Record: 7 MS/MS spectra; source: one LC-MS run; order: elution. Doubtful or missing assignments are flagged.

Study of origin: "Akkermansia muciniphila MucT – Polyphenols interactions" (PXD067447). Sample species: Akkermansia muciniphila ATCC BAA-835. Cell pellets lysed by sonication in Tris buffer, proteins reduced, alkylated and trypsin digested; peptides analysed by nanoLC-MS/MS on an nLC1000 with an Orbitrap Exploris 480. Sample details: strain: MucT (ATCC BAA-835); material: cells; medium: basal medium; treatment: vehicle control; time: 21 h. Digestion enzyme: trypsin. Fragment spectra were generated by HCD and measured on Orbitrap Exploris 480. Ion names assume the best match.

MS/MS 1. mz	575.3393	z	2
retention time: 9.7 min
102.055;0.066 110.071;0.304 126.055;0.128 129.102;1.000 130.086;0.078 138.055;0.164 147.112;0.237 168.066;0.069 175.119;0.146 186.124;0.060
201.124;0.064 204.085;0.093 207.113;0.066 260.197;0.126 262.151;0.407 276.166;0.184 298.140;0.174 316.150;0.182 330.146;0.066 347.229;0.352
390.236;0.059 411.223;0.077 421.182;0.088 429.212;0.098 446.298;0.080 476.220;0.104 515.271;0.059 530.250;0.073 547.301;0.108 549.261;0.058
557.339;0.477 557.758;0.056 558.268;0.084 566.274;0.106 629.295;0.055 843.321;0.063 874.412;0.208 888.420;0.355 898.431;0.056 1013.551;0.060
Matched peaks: nothing assigned
Peptide candidates: no reliable match

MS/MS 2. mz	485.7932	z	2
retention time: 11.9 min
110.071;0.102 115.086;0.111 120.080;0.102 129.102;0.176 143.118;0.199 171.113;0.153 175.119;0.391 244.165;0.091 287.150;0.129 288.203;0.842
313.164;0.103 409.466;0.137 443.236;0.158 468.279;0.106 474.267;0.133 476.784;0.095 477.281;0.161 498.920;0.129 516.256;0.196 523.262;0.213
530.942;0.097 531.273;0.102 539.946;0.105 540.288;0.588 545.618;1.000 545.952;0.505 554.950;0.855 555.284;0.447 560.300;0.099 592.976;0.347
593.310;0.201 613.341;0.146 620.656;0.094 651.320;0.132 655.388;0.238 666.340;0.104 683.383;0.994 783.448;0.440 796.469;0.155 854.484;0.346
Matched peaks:
* 175.119 = y1
* 288.203 = y2
* 474.267 = y4
* 171.113 = b2
* 683.383 = b7
* 796.469 = b8
* 613.341 = y5-NH3
* 783.448 = y7-NH3
* 854.484 = y8-NH3
* 143.118 = a2
* 655.388 = a7
* 476.784 = prec-H2O 2+
* 477.281 = prec-NH3 2+
Peptide candidates:
1) VAGIRGEIR (80%)

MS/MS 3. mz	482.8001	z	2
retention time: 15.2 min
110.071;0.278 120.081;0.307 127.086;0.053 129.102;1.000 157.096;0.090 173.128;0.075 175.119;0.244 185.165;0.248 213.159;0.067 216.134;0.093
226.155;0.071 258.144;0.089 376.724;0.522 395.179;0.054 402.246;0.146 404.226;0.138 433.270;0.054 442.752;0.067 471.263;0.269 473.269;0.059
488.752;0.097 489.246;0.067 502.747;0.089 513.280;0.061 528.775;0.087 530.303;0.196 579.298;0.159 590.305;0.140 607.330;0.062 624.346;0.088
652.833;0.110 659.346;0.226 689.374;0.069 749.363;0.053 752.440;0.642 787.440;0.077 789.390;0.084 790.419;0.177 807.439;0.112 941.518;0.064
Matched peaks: nothing assigned
Peptide candidates: unassigned
Some peaks fit a peptide that may have been co-isolated: SKTGDAHLGHVFTDGPKEQGGLR (5+, m/z 482.25): y1 175.119, b2 216.134, y4 402.246, y5 530.303, y6 659.346, y7 787.440, y9 941.518

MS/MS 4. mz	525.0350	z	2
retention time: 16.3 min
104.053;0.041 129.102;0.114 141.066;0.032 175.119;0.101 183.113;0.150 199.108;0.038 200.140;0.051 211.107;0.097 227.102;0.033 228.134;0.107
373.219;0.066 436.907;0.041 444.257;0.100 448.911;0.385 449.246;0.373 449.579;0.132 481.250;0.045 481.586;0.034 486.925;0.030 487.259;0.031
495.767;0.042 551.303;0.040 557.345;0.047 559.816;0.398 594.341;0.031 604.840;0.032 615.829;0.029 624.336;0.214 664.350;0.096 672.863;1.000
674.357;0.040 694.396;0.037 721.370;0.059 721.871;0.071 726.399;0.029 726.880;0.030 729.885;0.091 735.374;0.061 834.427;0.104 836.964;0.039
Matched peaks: nothing assigned
Peptide candidates: no reliable match

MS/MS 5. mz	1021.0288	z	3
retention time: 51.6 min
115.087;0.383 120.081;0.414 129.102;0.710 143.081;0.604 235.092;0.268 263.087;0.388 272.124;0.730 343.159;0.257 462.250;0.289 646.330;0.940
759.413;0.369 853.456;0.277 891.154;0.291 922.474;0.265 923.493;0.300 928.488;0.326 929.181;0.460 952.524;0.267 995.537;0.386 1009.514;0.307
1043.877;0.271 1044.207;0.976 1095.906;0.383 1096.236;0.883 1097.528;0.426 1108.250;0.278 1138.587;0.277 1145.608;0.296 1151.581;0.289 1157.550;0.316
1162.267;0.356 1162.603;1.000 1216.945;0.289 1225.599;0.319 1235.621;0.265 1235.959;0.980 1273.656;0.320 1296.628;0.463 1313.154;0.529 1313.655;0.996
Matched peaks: nothing assigned
Peptide candidates: unidentified

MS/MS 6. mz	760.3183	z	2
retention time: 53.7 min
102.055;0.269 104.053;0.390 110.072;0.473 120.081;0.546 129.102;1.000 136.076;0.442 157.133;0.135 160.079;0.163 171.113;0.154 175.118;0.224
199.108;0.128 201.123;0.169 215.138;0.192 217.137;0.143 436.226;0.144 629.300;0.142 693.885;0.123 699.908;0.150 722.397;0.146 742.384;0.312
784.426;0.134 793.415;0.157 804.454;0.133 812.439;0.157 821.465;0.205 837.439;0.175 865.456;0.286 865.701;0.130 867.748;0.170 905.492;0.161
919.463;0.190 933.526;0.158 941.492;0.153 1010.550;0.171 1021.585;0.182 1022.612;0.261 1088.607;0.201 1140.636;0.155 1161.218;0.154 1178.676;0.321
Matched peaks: nothing assigned
Peptide candidates: not identified

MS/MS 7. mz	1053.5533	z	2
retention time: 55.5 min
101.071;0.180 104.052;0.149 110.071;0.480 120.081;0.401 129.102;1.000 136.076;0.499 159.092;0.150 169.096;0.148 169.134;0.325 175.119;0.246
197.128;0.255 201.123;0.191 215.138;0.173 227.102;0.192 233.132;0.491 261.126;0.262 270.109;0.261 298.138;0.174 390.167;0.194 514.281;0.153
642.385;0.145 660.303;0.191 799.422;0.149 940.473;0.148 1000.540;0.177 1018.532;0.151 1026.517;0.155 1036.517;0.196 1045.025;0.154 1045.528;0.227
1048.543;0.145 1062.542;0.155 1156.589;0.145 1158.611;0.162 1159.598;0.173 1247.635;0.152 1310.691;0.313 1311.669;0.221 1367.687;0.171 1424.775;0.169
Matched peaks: nothing assigned
Peptide candidates: no reliable match